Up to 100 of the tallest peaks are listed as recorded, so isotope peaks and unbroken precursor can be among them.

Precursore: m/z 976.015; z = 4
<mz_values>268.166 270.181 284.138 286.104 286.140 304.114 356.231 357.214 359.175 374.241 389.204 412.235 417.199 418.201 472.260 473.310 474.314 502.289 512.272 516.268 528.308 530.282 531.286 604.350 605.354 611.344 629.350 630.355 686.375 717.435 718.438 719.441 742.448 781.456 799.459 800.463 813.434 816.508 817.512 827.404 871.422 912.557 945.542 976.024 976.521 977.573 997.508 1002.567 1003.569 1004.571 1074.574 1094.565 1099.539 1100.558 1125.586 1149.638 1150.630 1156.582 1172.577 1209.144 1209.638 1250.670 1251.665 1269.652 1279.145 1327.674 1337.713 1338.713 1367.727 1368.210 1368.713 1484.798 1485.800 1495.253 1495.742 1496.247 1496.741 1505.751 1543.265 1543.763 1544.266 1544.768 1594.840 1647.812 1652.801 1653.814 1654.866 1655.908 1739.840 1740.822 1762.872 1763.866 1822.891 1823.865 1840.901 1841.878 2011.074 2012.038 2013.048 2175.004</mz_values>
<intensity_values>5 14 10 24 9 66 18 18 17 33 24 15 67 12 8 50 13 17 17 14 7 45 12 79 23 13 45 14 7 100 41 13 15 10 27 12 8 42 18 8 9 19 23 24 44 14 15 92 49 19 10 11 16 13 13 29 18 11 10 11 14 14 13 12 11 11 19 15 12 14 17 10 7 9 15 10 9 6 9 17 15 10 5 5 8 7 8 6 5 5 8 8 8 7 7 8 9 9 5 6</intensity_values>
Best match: TSDLIVLGLPWKTTEQDLKDYFSTFGEVLMVQVK 99%
PTMs: none
Protein's organism: Mus musculus
Neutral mass: 3900.031 Da
Residues the ladder does not order: T1-D3, P10-L18, D20-Y21, Q32-K34
Marked peaks:
y3	374.24
y4	473.31
y5	604.35
y6	717.44
y7	816.51
y8	945.54
y9	1002.57
y10	1149.64
y11	1250.67
y12	1337.71
y13	1484.80
y15	1762.87
y25++	1495.25
b3	304.11
b4	417.20
b5	530.28
b6	629.35
b7	742.45
b8	799.46
b9	912.56
b18	2011.07
b21++	1209.14
b27++	1543.27
y3-H2O	356.23
y3-NH3	357.21
b3-H2O	286.10
b5-H2O	512.27
b6-H2O	611.34
b8-H2O	781.46
b24-H2O++	1367.73
b24-NH3++	1368.21
a4	389.20
a5	502.29
internal-GLP	268.17
internal-VLG	270.18
internal-PW	284.14
internal-GEV	286.14
internal-MVQ	359.18
internal-PWK	412.24
internal-LMVQ	472.26
b4 13C	418.20
y4 13C	474.31
b5 13C	531.29
y5 13C	605.35
b6 13C	630.36
y6 13C	718.44
y6 13C2	719.44
b8 13C	800.46
y7 13C	817.51
y9 13C	1003.57
y9 13C2	1004.57
b21++ 13C	1209.64
y11 13C	1251.67
y12 13C	1338.71
b24-NH3++ 13C	1368.71
y13 13C	1485.80
y25++ 13C	1495.74
y25++ 13C2	1496.25
y25++ 13C3	1496.74
b27++ 13C	1543.76
b27++ 13C2	1544.27
b27++ 13C3	1544.77
y15 13C	1763.87

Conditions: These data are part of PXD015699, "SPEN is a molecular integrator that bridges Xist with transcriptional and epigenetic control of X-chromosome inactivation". The sample is from Mus musculus. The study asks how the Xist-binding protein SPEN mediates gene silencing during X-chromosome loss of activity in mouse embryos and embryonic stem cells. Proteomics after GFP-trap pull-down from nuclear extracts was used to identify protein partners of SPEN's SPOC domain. Conditions of this sample: material: nuclear extract; extract: GFP-trap immunoprecipitate. Proteolysis was carried out with trypsin. Fragment spectra were generated by HCD and measured on Q Exactive HF-X.